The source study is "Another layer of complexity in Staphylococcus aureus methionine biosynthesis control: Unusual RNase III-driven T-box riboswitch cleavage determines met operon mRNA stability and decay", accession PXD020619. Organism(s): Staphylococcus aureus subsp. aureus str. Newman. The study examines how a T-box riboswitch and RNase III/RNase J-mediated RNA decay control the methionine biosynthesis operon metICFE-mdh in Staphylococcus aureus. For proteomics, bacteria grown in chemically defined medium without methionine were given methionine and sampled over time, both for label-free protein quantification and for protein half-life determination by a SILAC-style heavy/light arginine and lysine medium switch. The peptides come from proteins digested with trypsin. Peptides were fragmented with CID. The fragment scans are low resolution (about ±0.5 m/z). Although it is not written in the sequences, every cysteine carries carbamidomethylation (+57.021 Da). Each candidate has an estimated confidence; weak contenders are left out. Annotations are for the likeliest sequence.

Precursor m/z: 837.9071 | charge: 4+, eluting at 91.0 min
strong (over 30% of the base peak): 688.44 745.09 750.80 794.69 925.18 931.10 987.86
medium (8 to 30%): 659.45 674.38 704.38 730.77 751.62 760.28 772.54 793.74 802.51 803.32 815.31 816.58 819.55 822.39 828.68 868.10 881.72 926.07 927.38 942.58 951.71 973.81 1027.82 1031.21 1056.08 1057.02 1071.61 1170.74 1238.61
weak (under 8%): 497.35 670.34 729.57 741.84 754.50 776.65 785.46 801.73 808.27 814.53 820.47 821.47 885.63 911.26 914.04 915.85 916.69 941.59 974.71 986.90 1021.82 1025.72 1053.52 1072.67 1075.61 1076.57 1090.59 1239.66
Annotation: y5 (497.35) | y7 (772.54) | y8 (885.63) | y9 (942.58) | y10 (1071.61) | y11 (1170.74) | y14^2+ (750.80) | y15^2+ (808.27) | y16^2+ (881.72) | y17^2+ (931.10) | y18^2+ (987.86) | y19^2+ (1056.08) | b9 (1075.61) | b10 (1238.61) | b11^2+ (688.44) | b12^2+ (745.09) | b13^2+ (794.69) | b14^2+ (868.10) | b15^2+ (925.18) | b16^2+ (973.81) | b19^3+ (760.28) | b21^3+ (822.39) | b24^3+ (951.71) | b26^3+ (1027.82) | y10-18 (1053.52) | y10 13C (1072.67) | b9 13C (1076.57) | b10 13C (1239.66)
Peptide matches:
1. R(+10)ICESCGTTYHLVFNPPK(+8)VEGICDIDGGK(+8), near certain, 99%
Formula: C124[13C]18H224N32[15N]8O46S3 | Monoisotopic mass: 3347.5947 Da | Error: +1.4 ppm | Bond coverage: 15 of 28 | Organism: Staphylococcus aureus | Precursor neutral mass: 3347.599 Da